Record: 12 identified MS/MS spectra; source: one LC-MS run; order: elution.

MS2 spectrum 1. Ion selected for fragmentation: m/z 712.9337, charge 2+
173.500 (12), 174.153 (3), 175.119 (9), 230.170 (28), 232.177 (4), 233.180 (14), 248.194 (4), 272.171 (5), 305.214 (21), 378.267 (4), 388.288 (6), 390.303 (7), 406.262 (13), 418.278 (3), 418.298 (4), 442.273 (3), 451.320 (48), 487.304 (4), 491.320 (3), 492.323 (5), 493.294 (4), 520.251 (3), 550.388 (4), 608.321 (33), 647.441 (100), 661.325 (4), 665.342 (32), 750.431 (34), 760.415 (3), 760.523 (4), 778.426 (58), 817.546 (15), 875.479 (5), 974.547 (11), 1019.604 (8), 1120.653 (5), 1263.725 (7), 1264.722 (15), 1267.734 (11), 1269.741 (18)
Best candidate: (+304.21)-TSDGLPVK(+304.21), high, 99%
Interpreted peaks:
173.500 12 unknown
174.153 3 unknown
175.119 9 unknown
230.170 28 unknown
232.177 4 unknown
233.180 14 unknown
248.194 4 unknown
272.171 5 unknown
305.214 21 whole tag
378.267 4 a1
388.288 6 unknown
390.303 7 unknown
406.262 13 b1
418.278 3 unknown
418.298 4 unknown
442.273 3 unknown
451.320 48 y1
487.304 4 unknown
491.320 3 unknown
492.323 5 unknown
493.294 4 b2
520.251 3 unknown
550.388 4 y2
608.321 33 b3
647.441 100 y3
661.325 4 unknown
665.342 32 b4
750.431 34 a5
760.415 3 b5-H2O
760.523 4 y4
778.426 58 b5
817.546 15 y5
875.479 5 b6
974.547 11 b7
1019.604 8 y7
1120.653 5 unknown
1263.725 7 unknown
1264.722 15 unknown
1267.734 11 unknown
1269.741 18 unknown

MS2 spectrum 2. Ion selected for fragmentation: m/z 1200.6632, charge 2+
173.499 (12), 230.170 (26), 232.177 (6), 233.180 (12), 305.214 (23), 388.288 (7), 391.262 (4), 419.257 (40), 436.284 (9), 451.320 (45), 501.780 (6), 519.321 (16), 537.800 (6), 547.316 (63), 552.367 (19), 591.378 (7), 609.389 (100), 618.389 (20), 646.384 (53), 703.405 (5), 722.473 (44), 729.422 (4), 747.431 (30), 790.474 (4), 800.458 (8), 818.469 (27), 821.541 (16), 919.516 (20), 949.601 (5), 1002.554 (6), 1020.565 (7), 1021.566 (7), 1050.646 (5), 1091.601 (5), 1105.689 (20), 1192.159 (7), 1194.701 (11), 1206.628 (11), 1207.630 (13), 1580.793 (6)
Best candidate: (+304.21)-NQVTATTADGSTQVIGTK(+304.21), high, 99%
Interpreted peaks:
173.499 12 unknown
230.170 26 unknown
232.177 6 unknown
233.180 12 unknown
305.214 23 whole tag
388.288 7 unknown
391.262 4 a1
419.257 40 b1
436.284 9 unknown
451.320 45 y1
501.780 6 unknown
519.321 16 a2
537.800 6 unknown
547.316 63 b2
552.367 19 y2
591.378 7 y3-H2O
609.389 100 y3
618.389 20 a3
646.384 53 b3
703.405 5 unknown
722.473 44 y4
729.422 4 b4-H2O
747.431 30 b4
790.474 4 a5
800.458 8 b5-H2O
818.469 27 b5
821.541 16 y5
919.516 20 b6
949.601 5 y6
1002.554 6 b7-H2O
1020.565 7 b7
1021.566 7 b7 isotope
1050.646 5 y7
1091.601 5 b8
1105.689 20 unknown
1192.159 7 prec-NH3 2+
1194.701 11 y9
1206.628 11 b9
1207.630 13 b9 isotope
1580.793 6 unknown

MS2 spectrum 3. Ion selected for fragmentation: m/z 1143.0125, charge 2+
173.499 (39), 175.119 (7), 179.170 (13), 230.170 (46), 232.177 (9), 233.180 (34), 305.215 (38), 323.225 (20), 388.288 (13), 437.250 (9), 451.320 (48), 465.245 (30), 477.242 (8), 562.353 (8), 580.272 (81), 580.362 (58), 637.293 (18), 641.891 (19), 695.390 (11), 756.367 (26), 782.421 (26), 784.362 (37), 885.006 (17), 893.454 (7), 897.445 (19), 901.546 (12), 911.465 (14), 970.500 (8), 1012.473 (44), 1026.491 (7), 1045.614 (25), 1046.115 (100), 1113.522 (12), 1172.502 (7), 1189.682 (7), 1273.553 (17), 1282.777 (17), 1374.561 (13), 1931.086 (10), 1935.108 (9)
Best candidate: (+304.21)-C(+57.02)DGFLDC(+57.02)SDESDEK(+304.21), high, 99%
Interpreted peaks:
173.499 39 unknown
175.119 7 unknown
179.170 13 unknown
230.170 46 unknown
232.177 9 unknown
233.180 34 unknown
305.215 38 whole tag
323.225 20 unknown
388.288 13 unknown
437.250 9 a1
451.320 48 y1
465.245 30 b1
477.242 8 unknown
562.353 8 y2-H2O
580.272 81 b2
580.362 58 y2
637.293 18 b3
641.891 19 unknown
695.390 11 y3
756.367 26 a4
782.421 26 y4
784.362 37 b4
885.006 17 unknown
893.454 7 y5-H2O
897.445 19 b5
901.546 12 unknown
911.465 14 y5
970.500 8 unknown
1012.473 44 b6
1026.491 7 y6
1045.614 25 unknown
1046.115 100 unknown
1113.522 12 y7
1172.502 7 b7
1189.682 7 unknown
1273.553 17 y8
1282.777 17 unknown
1374.561 13 b9
1931.086 10 unknown
1935.108 9 unknown

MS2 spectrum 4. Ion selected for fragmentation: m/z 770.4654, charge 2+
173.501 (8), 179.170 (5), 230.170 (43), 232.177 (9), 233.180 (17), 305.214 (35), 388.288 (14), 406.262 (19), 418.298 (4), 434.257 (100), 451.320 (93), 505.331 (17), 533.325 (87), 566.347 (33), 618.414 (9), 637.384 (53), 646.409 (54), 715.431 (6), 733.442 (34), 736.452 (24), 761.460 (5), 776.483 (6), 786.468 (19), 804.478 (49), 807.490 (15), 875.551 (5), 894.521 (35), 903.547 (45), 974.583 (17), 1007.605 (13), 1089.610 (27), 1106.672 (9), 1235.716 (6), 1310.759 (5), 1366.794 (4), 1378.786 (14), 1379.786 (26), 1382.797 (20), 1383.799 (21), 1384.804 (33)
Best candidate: (+304.21)-EVISAVADK(+304.21), high, 99%
Interpreted peaks:
173.501 8 unknown
179.170 5 unknown
230.170 43 unknown
232.177 9 unknown
233.180 17 unknown
305.214 35 whole tag
388.288 14 unknown
406.262 19 a1
418.298 4 unknown
434.257 100 b1
451.320 93 y1
505.331 17 a2
533.325 87 b2
566.347 33 y2
618.414 9 a3
637.384 53 y3
646.409 54 b3
715.431 6 b4-H2O
733.442 34 b4
736.452 24 y4
761.460 5 prec-H2O 2+
776.483 6 a5
786.468 19 b5-H2O
804.478 49 b5
807.490 15 y5
875.551 5 a6
894.521 35 y6
903.547 45 b6
974.583 17 b7
1007.605 13 y7
1089.610 27 b8
1106.672 9 y8
1235.716 6 unknown
1310.759 5 unknown
1366.794 4 unknown
1378.786 14 unknown
1379.786 26 unknown
1382.797 20 unknown
1383.799 21 unknown
1384.804 33 unknown

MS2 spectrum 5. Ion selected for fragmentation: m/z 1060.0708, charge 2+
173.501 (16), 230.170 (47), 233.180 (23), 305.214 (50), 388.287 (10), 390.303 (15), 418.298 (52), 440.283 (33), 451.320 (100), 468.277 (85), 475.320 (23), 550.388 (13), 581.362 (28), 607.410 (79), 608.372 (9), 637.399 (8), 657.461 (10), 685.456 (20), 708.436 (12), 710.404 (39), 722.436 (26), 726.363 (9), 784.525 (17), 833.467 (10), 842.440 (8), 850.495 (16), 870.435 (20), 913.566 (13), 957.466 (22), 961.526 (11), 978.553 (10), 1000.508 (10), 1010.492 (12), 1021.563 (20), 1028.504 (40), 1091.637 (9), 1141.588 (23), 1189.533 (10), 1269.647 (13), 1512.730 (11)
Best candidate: (+304.21)-YLEC(+57.02)SALQQDGVK(+304.21), high, 99%
Interpreted peaks:
173.501 16 unknown
230.170 47 unknown
233.180 23 unknown
305.214 50 whole tag
388.287 10 unknown
390.303 15 unknown
418.298 52 unknown
440.283 33 a1
451.320 100 y1
468.277 85 b1
475.320 23 unknown
550.388 13 y2
581.362 28 b2
607.410 79 y3
608.372 9 unknown
637.399 8 unknown
657.461 10 unknown
685.456 20 unknown
708.436 12 unknown
710.404 39 b3
722.436 26 y4
726.363 9 unknown
784.525 17 unknown
833.467 10 y5-NH3
842.440 8 a4
850.495 16 y5
870.435 20 b4
913.566 13 unknown
957.466 22 b5
961.526 11 y6-NH3
978.553 10 y6
1000.508 10 a6
1010.492 12 b6-H2O
1021.563 20 unknown
1028.504 40 b6
1091.637 9 y7
1141.588 23 b7
1189.533 10 unknown
1269.647 13 b8
1512.730 11 b10

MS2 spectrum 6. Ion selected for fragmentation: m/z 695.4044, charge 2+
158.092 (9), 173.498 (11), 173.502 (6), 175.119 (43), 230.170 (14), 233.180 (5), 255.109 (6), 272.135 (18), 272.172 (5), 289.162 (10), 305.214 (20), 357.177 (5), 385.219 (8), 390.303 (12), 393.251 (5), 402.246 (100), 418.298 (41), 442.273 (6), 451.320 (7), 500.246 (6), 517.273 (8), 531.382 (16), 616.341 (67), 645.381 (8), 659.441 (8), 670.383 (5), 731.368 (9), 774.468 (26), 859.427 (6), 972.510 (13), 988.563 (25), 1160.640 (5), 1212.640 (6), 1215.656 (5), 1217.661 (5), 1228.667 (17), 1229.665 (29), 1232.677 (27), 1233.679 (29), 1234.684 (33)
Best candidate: (+304.21)-LLQDVDINR, high, 99%
Interpreted peaks:
158.092 9 y1-NH3
173.498 11 unknown
173.502 6 unknown
175.119 43 y1
230.170 14 unknown
233.180 5 unknown
255.109 6 unknown
272.135 18 y2-NH3
272.172 5 unknown
289.162 10 y2
305.214 20 whole tag
357.177 5 int. LQD
385.219 8 y3-NH3
390.303 12 a1
393.251 5 unknown
402.246 100 y3
418.298 41 b1
442.273 6 unknown
451.320 7 unknown
500.246 6 y4-NH3
517.273 8 y4
531.382 16 b2
616.341 67 y5
645.381 8 unknown
659.441 8 b3
670.383 5 unknown
731.368 9 y6
774.468 26 b4
859.427 6 y7
972.510 13 y8
988.563 25 b6
1160.640 5 unknown
1212.640 6 unknown
1215.656 5 unknown
1217.661 5 unknown
1228.667 17 unknown
1229.665 29 unknown
1232.677 27 unknown
1233.679 29 unknown
1234.684 33 unknown

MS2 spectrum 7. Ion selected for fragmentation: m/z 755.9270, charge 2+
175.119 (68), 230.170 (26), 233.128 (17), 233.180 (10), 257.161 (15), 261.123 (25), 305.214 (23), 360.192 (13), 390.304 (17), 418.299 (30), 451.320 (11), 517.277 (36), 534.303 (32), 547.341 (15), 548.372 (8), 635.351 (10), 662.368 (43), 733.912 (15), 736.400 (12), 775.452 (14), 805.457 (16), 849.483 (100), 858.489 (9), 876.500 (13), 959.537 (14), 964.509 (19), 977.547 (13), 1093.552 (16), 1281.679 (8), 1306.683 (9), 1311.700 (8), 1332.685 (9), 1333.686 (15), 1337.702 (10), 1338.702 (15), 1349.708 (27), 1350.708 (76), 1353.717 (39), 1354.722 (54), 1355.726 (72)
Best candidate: (+304.21)-LEDLTTPYVR, high, 99%
Interpreted peaks:
175.119 68 y1
230.170 26 unknown
233.128 17 int. PY-CO
233.180 10 unknown
257.161 15 y2-NH3
261.123 25 int. PY
305.214 23 whole tag
360.192 13 y6-NH3 2+
390.304 17 a1
418.299 30 b1
451.320 11 unknown
517.277 36 y4-NH3
534.303 32 y4
547.341 15 b2
548.372 8 unknown
635.351 10 y5
662.368 43 b3
733.912 15 unknown
736.400 12 y6
775.452 14 b4
805.457 16 unknown
849.483 100 y7
858.489 9 b5-H2O
876.500 13 b5
959.537 14 b6-H2O
964.509 19 y8
977.547 13 b6
1093.552 16 y9
1281.679 8 unknown
1306.683 9 unknown
1311.700 8 unknown
1332.685 9 unknown
1333.686 15 unknown
1337.702 10 unknown
1338.702 15 unknown
1349.708 27 unknown
1350.708 76 unknown
1353.717 39 unknown
1354.722 54 unknown
1355.726 72 unknown

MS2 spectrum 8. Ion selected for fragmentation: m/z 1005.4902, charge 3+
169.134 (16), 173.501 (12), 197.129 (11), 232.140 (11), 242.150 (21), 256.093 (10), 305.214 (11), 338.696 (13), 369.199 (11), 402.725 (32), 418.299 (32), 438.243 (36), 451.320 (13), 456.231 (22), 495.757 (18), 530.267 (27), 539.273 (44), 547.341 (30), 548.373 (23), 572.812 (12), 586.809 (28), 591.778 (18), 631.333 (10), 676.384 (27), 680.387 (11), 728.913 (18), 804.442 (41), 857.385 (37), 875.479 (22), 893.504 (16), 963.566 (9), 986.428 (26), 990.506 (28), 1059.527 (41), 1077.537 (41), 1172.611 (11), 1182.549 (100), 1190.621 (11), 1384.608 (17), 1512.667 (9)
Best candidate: (+304.21)-LEEQADSIAGAIQSDPVEGSQESHGR, high, 99%
Interpreted peaks:
169.134 16 int. PV-CO
173.501 12 unknown
197.129 11 int. PV
232.140 11 y2
242.150 21 int. IQ
256.093 10 unknown
305.214 11 whole tag
338.696 13 unknown
369.199 11 y3
402.725 32 unknown
418.299 32 b1
438.243 36 unknown
451.320 13 unknown
456.231 22 y4
495.757 18 unknown
530.267 27 unknown
539.273 44 unknown
547.341 30 b2
548.373 23 unknown
572.812 12 unknown
586.809 28 unknown
591.778 18 y11 2+
631.333 10 unknown
676.384 27 b3
680.387 11 unknown
728.913 18 unknown
804.442 41 b4
857.385 37 y8
875.479 22 b5
893.504 16 unknown
963.566 9 unknown
986.428 26 y9
990.506 28 b6
1059.527 41 b7-H2O
1077.537 41 b7
1172.611 11 b8-H2O
1182.549 100 y11
1190.621 11 b8
1384.608 17 y13
1512.667 9 y14

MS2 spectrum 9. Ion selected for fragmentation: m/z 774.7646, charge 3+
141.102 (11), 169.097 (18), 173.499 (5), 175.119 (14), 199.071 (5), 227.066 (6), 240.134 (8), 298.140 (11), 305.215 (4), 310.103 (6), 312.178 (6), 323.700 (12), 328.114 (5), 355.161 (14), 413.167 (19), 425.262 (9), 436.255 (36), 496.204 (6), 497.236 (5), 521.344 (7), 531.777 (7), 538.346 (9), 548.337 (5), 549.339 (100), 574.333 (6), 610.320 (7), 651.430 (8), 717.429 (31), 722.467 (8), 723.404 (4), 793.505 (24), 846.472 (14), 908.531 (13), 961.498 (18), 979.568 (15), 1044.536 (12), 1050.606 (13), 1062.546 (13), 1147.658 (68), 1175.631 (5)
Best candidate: (+304.21)-MLPAEDTLPAADAALILHR, high, 99%
Interpreted peaks:
141.102 11 int. PA-CO
169.097 18 int. PA
173.499 5 unknown
175.119 14 y1
199.071 5 unknown
227.066 6 unknown
240.134 8 int. PAA
298.140 11 int. PAE
305.215 4 whole tag
310.103 6 unknown
312.178 6 y2
323.700 12 unknown
328.114 5 unknown
355.161 14 int. PAAD
413.167 19 int. PAED
425.262 9 y3
436.255 36 b1
496.204 6 unknown
497.236 5 int. PAADAA
521.344 7 a2
531.777 7 unknown
538.346 9 y4
548.337 5 unknown
549.339 100 b2
574.333 6 y11 2+
610.320 7 unknown
651.430 8 y5
717.429 31 b4
722.467 8 y6
723.404 4 unknown
793.505 24 y7
846.472 14 b5
908.531 13 y8
961.498 18 b6
979.568 15 y9
1044.536 12 b7-H2O
1050.606 13 y10
1062.546 13 b7
1147.658 68 y11
1175.631 5 b8

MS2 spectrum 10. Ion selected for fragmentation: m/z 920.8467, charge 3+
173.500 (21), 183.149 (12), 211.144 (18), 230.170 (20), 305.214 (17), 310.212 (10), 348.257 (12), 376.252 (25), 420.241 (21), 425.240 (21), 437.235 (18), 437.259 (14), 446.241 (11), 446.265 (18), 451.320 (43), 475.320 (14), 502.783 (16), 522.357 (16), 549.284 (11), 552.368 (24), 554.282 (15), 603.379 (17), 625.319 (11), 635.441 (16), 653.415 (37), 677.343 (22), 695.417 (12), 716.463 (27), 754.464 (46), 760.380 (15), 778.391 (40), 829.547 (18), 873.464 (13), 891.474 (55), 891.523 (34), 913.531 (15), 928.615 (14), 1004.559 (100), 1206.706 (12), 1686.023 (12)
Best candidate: (+304.21)-DEQTILPLVDEALQHTTTK(+304.21), high, 99%
Interpreted peaks:
173.500 21 unknown
183.149 12 int. LP-CO
211.144 18 int. LP
230.170 20 unknown
305.214 17 whole tag
310.212 10 int. PLV
348.257 12 unknown
376.252 25 unknown
420.241 21 b1
425.240 21 int. PLVD
437.235 18 unknown
437.259 14 y5-H2O 2+
446.241 11 unknown
446.265 18 y5 2+
451.320 43 y1
475.320 14 unknown
502.783 16 unknown
522.357 16 unknown
549.284 11 b2
552.368 24 y2
554.282 15 int. PLVDE
603.379 17 unknown
625.319 11 int. PLVDEA
635.441 16 unknown
653.415 37 y3
677.343 22 b3
695.417 12 unknown
716.463 27 unknown
754.464 46 y4
760.380 15 b4-H2O
778.391 40 b4
829.547 18 unknown
873.464 13 b5-H2O
891.474 55 b5
891.523 34 y5
913.531 15 unknown
928.615 14 unknown
1004.559 100 b6
1206.706 12 unknown
1686.023 12 unknown

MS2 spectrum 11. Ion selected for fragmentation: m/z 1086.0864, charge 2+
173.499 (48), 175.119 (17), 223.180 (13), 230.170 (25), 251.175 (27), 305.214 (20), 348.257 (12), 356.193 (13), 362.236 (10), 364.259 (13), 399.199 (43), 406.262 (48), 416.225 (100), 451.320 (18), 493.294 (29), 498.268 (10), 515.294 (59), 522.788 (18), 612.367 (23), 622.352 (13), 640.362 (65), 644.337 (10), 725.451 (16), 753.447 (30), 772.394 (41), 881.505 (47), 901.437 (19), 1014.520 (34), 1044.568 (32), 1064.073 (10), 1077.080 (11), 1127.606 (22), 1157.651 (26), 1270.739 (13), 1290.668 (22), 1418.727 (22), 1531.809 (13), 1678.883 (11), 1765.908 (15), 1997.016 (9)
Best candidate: (+304.21)-TSFIQYLLEQEVPGSR, high, 99%
Interpreted peaks:
173.499 48 unknown
175.119 17 y1
223.180 13 unknown
230.170 25 unknown
251.175 27 unknown
305.214 20 whole tag
348.257 12 unknown
356.193 13 unknown
362.236 10 unknown
364.259 13 unknown
399.199 43 y4-NH3
406.262 48 b1
416.225 100 y4
451.320 18 unknown
493.294 29 b2
498.268 10 y5-NH3
515.294 59 y5
522.788 18 unknown
612.367 23 a3
622.352 13 b3-H2O
640.362 65 b3
644.337 10 y6
725.451 16 a4
753.447 30 b4
772.394 41 y7
881.505 47 b5
901.437 19 y8
1014.520 34 y9
1044.568 32 b6
1064.073 10 unknown
1077.080 11 prec-H2O 2+
1127.606 22 y10
1157.651 26 b7
1270.739 13 b8
1290.668 22 y11
1418.727 22 y12
1531.809 13 y13
1678.883 11 y14
1765.908 15 y15
1997.016 9 unknown

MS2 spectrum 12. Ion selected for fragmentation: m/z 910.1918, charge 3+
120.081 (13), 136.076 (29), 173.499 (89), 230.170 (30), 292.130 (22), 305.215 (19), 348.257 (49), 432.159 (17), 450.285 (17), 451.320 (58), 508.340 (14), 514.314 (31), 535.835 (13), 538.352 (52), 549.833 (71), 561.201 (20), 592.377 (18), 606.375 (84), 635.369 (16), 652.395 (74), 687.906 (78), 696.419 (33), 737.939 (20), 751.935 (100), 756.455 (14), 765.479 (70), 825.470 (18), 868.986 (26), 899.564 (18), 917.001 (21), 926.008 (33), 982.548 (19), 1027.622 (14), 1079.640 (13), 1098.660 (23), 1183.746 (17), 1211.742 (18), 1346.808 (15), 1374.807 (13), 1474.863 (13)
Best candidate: (+304.21)-RPIVEQALYQFSNLLNSK(+304.21), high, 99%
Interpreted peaks:
120.081 13 Imm-F
136.076 29 Imm-Y
173.499 89 unknown
230.170 30 unknown
292.130 22 int. YQ
305.215 19 whole tag
348.257 49 unknown
432.159 17 unknown
450.285 17 b5 2+
451.320 58 y1
508.340 14 unknown
514.314 31 b6 2+
535.835 13 unknown
538.352 52 y2
549.833 71 b7 2+
561.201 20 unknown
592.377 18 unknown
606.375 84 b8 2+
635.369 16 y3-NH3
652.395 74 y3
687.906 78 b9 2+
696.419 33 unknown
737.939 20 unknown
751.935 100 b10 2+
756.455 14 unknown
765.479 70 y4
825.470 18 b11 2+
868.986 26 b12 2+
899.564 18 b5
917.001 21 b13-H2O 2+
926.008 33 b13 2+
982.548 19 b14 2+
1027.622 14 b6
1079.640 13 y7
1098.660 23 b7
1183.746 17 a8
1211.742 18 b8
1346.808 15 a9
1374.807 13 b9
1474.863 13 unknown

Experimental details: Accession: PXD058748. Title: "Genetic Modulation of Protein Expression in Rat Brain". Sample from Rattus norvegicus. Sample details: material: whole brain. Cleaved with trypsin. Tandem mass spectra were obtained on Orbitrap Fusion by means of HCD fragmentation.